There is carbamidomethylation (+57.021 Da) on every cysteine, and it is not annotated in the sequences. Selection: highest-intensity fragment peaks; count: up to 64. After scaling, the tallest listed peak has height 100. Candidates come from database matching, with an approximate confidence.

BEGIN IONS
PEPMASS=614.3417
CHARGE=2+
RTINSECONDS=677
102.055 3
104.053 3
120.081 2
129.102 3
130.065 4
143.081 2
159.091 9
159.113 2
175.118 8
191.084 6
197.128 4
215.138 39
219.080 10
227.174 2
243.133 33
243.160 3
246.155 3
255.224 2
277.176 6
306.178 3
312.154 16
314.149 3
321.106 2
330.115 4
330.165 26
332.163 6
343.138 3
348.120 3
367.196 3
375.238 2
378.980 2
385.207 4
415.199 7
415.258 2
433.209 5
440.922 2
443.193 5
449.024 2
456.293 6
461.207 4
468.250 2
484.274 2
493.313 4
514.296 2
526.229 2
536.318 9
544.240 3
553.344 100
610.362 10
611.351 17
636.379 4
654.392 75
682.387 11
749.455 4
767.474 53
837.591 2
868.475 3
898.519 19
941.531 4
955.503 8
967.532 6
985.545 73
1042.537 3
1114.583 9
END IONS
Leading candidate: LESMLTPPIAR
Probability correct: 99%
Modifications: none; Calculated mass: 1226.6693 Da; Precursor mass error: -0.4 ppm; Share of listed intensity explained: 79%; Backbone bonds with an ion: 9 of 10
Identified fragments:
m/z 553.34: y5
m/z 654.39: y6
m/z 985.55: y9
m/z 767.47: y7
m/z 215.14: a2
m/z 243.13: b2
m/z 330.17: b3
m/z 898.52: y8
m/z 312.15: b3-H2O
m/z 219.08: int SM
m/z 536.32: y5-NH3
m/z 1114.58: y10
m/z 175.12: y1
m/z 277.18: y5++
m/z 191.08: int SM-CO
m/z 456.29: y4
m/z 332.16: int SML
m/z 967.53: y9-H2O
m/z 443.19: b4-H2O
m/z 433.21: a4
m/z 636.38: y6-H2O
m/z 461.21: b4
m/z 749.46: y7-H2O
m/z 102.06: imm(E)
m/z 246.16: y2
m/z 348.12: int ESM
m/z 104.05: imm(M)
m/z 484.27: y9-H2O++
m/z 375.24: y7-H2O++

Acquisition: Digestion protease: trypsin. Analysis was carried out on Orbitrap Fusion Lumos.